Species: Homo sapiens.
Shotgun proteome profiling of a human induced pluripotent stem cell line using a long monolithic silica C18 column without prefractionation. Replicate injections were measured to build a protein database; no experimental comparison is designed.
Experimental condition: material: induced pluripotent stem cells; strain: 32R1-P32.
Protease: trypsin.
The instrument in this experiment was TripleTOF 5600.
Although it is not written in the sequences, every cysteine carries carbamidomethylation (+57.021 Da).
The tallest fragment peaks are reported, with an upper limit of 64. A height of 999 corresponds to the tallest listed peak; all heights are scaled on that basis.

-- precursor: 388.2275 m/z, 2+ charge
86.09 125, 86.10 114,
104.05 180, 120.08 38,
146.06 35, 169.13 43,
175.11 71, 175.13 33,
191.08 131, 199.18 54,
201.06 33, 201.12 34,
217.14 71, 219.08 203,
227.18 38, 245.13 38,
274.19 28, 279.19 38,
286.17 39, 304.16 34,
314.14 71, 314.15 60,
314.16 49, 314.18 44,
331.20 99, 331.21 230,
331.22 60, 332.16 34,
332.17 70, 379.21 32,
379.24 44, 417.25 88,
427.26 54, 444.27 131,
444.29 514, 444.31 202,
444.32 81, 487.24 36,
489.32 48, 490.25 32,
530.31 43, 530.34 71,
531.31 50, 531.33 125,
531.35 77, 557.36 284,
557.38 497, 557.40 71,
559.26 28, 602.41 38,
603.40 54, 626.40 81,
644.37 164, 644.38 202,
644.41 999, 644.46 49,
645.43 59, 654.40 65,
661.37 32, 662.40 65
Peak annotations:
274.19	y2
331.21	y3
444.29	y4
557.38	y5
279.19	y5(2+)
644.41	y6
219.08	b2
332.16	b3
314.18	y3-NH3
427.26	y4-NH3
626.40	y6-H2O
314.15	b3-H2O
191.08	a2
201.12	int. SI
104.05	M immonium
First choice: MSILGVR
How sure: fairly high
Modified residues: none
Formula: C33H62N10O9S
Theoretical neutral mass: 774.4422 Da
Matched intensity: 49%
Cleavages seen: 5 of 6
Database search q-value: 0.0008
Source protein: DNA repair protein RAD50 (RAD50, Q92878)
Measured neutral mass: 774.440 Da
Residues the ladder does not order: V6-R7